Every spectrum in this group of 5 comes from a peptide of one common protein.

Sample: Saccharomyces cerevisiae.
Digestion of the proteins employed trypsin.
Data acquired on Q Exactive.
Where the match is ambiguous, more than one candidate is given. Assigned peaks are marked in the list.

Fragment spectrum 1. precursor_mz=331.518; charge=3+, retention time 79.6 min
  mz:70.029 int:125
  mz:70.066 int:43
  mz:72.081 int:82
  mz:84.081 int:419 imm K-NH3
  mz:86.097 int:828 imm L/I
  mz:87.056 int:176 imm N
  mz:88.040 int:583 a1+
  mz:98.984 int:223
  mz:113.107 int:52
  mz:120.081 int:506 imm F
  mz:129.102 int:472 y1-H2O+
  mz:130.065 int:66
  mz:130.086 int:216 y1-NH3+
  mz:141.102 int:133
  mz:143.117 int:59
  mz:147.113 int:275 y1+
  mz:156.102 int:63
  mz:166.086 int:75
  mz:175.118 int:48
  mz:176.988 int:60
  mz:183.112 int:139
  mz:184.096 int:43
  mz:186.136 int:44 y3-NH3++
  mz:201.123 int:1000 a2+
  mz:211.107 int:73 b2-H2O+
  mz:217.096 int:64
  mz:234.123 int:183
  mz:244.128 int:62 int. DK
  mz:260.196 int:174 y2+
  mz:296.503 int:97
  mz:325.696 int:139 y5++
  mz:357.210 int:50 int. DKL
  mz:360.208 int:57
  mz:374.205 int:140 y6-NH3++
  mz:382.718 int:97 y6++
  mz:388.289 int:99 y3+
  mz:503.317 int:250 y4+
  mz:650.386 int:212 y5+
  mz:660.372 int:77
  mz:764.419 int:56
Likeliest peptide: DLNFDKLK
Confidence: good, 95%

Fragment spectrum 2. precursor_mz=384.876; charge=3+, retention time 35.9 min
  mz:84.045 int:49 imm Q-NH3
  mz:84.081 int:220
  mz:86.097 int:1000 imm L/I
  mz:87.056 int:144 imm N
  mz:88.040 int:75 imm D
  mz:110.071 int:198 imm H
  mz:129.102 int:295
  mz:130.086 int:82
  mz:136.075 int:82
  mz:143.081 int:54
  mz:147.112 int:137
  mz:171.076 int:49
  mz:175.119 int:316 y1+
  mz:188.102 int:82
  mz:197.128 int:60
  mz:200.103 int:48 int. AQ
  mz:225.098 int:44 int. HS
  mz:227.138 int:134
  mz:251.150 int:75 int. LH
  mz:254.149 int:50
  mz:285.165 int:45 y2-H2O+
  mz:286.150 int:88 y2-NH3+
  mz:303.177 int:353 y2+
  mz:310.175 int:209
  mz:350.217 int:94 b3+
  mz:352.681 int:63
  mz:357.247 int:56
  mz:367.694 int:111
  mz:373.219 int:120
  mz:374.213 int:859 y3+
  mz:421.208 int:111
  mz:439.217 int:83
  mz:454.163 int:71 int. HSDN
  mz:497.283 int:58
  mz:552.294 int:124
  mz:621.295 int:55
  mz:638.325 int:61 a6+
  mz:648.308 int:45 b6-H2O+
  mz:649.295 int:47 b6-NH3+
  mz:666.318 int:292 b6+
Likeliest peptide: VLHSDNIAQR
Confidence: firm, 99%

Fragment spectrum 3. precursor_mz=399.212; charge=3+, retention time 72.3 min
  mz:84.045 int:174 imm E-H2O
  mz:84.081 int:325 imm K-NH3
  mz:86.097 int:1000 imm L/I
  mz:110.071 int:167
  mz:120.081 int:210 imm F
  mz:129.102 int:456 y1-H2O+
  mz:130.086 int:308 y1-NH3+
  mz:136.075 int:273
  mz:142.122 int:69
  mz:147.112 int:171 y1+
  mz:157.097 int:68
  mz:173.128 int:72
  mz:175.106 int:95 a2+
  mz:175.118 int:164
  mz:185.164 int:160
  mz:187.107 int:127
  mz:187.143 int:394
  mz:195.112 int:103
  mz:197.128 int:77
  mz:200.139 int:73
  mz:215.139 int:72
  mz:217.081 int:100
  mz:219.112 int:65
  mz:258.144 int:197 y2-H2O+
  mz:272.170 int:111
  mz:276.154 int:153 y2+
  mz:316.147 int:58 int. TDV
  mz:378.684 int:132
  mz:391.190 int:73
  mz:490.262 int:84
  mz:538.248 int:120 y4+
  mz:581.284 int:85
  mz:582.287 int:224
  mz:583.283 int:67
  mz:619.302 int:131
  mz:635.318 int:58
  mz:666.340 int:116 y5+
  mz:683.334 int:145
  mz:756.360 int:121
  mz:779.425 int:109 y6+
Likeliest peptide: TTDVLKFDEK
Confidence: firm, 99%

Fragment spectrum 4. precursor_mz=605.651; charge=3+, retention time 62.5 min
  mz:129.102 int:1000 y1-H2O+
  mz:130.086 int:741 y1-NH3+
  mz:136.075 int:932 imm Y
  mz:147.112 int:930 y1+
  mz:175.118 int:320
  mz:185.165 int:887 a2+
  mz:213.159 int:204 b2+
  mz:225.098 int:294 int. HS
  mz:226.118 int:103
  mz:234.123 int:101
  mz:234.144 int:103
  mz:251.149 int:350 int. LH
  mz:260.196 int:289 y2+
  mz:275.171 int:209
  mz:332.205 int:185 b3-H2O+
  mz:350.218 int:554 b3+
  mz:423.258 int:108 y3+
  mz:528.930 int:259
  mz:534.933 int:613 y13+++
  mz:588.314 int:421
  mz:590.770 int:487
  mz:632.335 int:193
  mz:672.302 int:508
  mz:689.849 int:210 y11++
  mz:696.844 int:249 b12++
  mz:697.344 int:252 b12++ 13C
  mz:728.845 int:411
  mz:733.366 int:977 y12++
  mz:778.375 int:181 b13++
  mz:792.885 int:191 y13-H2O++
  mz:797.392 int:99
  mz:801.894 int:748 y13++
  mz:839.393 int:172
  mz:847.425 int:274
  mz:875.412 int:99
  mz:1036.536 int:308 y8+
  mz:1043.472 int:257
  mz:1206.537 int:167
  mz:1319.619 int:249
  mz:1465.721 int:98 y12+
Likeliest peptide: VLHSDNIAQREEYLK
Confidence: firm, 99%

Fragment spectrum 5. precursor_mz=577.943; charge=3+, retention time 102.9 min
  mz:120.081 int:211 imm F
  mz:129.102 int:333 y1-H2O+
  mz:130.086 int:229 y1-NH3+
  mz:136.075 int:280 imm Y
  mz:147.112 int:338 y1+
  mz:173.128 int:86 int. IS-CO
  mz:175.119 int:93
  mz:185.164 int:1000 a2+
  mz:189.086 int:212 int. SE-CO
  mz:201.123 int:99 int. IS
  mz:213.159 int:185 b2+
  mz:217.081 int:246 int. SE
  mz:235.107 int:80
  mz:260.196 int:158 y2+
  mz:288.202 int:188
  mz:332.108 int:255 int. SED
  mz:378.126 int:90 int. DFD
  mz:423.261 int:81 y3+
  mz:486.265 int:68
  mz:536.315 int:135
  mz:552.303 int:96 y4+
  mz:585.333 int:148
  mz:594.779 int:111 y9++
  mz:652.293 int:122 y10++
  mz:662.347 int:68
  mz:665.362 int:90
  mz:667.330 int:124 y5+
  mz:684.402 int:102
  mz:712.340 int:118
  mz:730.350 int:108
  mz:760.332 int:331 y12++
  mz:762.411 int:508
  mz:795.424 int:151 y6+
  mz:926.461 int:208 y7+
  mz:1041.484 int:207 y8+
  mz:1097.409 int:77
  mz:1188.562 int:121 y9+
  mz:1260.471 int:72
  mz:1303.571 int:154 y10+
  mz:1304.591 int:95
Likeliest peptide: VISEDFDMKDEYLK
Confidence: firm, 99%
Probably mixed in: RIDTVVISAQHADEISTADLR, 4+, precursor 578.31. Ions: y1+ 175.119, y2+ 288.202, b4+ 486.265, b5+ 585.333, y6+ 662.347, b6+ 684.402

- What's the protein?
  Protein DOM34 (DOM34, P33309).

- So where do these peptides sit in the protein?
  VISEDFDMKDEYLK (69-82), TTDVLKFDEK (178-187), DLNFDKLK (202-209), VLHSDNIAQR (323-332), VLHSDNIAQREEYLK (323-337).

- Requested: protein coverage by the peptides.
  12% of the sequence (47 out of 386 residues).